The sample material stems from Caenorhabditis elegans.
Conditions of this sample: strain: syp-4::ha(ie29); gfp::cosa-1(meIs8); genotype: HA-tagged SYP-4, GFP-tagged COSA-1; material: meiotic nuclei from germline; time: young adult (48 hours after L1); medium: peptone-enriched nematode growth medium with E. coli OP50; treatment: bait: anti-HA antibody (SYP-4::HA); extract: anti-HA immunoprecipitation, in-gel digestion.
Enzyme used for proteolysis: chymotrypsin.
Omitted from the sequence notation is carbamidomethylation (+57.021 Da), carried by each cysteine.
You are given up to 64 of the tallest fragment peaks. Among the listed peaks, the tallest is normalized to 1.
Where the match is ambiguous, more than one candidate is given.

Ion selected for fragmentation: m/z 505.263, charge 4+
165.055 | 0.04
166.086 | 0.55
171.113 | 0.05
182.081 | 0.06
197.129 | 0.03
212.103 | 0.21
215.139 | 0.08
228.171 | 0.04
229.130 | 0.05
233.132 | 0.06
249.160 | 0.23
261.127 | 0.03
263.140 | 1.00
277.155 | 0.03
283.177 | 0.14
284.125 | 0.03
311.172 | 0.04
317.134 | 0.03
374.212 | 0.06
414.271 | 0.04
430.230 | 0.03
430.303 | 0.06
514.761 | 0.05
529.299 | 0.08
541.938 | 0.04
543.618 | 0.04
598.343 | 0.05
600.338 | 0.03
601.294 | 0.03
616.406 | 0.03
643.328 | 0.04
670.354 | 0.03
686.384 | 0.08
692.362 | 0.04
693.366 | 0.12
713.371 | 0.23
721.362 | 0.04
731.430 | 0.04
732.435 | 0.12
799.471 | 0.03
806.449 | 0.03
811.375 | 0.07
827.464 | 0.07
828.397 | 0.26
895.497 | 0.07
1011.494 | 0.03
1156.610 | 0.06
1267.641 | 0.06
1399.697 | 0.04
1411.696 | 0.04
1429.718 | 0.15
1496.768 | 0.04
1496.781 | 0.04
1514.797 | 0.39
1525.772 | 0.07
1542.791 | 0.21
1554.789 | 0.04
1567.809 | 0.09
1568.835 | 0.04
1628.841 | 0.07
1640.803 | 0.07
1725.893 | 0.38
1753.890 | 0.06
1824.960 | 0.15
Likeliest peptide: RGLRDDDLSKESGIPGGVF, secure
Modifications: none
Molecular formula: C86H140N26O30
Calculated monoisotopic mass: 2017.0229 Da
Explained intensity: 45%
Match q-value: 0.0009
Source protein: MYG1 protein C27H6.8 (C27H6.8, O17606)
Position in protein: 283-301
Protein's organism: Caenorhabditis elegans
Order not fixed by the main ion series: R1-D5, L8-S9, S12-G13, P15-G17
Marked peaks: 166.09 y1+, 212.10 int. PGG, 311.17 int. PGGV, 514.76 b9++, 598.34 b5+, 643.33 b11++, 713.37 b6+, 811.38 b7-NH3+, 828.40 b7+, 1011.49 b9-NH3+, 1156.61 b10+, 1267.64 b11-H2O+, 1411.70 b13-H2O+, 1429.72 b13+, 1514.80 a14+, 1525.77 b14-NH3+, 1542.79 b14+, 1725.89 a17+, 1753.89 b17+